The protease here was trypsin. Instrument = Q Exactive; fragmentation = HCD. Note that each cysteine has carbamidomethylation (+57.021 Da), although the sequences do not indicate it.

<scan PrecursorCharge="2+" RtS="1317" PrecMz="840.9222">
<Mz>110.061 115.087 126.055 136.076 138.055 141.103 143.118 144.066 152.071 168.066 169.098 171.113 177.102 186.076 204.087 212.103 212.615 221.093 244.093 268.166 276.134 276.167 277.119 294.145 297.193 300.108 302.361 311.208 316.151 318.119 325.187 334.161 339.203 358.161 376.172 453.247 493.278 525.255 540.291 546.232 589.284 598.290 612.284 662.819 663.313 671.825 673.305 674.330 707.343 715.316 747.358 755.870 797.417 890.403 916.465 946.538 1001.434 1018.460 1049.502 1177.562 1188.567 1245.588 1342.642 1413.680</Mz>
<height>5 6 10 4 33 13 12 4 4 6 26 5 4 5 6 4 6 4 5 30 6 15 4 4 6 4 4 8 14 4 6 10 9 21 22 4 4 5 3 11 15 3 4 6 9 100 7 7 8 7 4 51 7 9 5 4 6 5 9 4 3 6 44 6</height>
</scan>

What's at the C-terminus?
The residue is phenylalanine (F).

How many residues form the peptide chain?
Residues: 16.

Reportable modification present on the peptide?
No, nothing to report.

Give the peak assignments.
  671.83 y12^2+
  755.87 y14^2+
  1342.64 y12
  268.17 b3
  169.10 int(PA)
  141.10 int(PA-CO)
  143.12 a2
  546.23 y4
  890.40 y7
  339.20 b4
  663.31 y12-NH3^2+
  707.34 y13^2+
  311.21 a4
  674.33 y5
  325.19 int(PGGI)
  1245.59 y11
  1001.43 y8-NH3
  1413.68 y13
  662.82 y12-H2O^2+
  276.13 y2-H2O
  244.09 int(DQ)
  1018.46 y8
  171.11 b2
  294.15 y2
  453.25 int(PGGIQ)
  277.12 y2-NH3
  493.28 b6
  747.36 y14-NH3^2+
  212.10 int(PGG)
  1188.57 y10

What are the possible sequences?
1. GLPAPGGIQSEKHDQF 99%